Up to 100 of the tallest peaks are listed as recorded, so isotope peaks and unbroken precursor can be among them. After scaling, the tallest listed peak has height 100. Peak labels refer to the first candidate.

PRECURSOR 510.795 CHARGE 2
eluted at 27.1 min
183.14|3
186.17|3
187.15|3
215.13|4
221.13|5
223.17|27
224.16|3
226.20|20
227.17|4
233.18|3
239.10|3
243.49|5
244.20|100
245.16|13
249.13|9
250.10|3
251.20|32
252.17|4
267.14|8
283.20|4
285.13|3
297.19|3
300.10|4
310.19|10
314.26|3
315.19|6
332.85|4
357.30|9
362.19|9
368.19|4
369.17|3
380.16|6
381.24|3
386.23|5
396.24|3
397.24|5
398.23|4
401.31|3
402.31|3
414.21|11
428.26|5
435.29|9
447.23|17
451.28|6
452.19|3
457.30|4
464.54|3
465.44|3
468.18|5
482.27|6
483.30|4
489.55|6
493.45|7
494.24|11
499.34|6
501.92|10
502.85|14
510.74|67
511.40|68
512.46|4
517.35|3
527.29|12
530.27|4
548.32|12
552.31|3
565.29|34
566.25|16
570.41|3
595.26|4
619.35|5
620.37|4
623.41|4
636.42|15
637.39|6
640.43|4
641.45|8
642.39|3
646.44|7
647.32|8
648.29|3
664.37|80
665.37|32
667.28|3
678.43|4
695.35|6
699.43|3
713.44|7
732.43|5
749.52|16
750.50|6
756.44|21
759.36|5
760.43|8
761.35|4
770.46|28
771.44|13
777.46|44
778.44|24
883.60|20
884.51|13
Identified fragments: 244.20 (y2); 664.37 (b6); 777.46 (b7); 565.29 (b5); 251.20 (b2); 665.37 (b6 isotope); 770.46 (y7); 223.17 (a2); 778.44 (b7 isotope); 883.60 (y8); 226.20 (y2-H2O); 566.25 (b5 isotope); 636.42 (a6); 884.51 (y8 isotope); 771.44 (y7 isotope); 548.32 (b5-NH3); 501.92 (prec-H2O^2); 362.19 (b3-H2O); 357.30 (y3); 760.43 (b7-NH3); 641.45 (y6); 647.32 (b6-NH3); 646.44 (b6-H2O); 380.16 (b3); 451.28 (b4); 761.35 (b7-NH3 isotope); 570.41 (y5); 642.39 (y6 isotope); 648.29 (b6-NH3 isotope); 233.18 (b2-H2O)
Sequences that fit:
1. HLEANVLPK [secure, 99%]
Molecular formula: C46H77N13O13 | Theoretical neutral mass: 1019.5764 Da | Explained intensity: 54% | Bonds covered: 7 of 8 | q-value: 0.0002

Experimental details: Recorded for this sample: organism: enrichment culture (Acetobacterium wieringae and Comamonas sp.); material: cells; medium: H2/bicarbonate minimal medium; treatment: isoprene; time: 10 days. Proteins were digested with trypsin. Data were collected with HCD fragmentation on Orbitrap Fusion Lumos. MS2 resolution: low (0.5 m/z tolerance).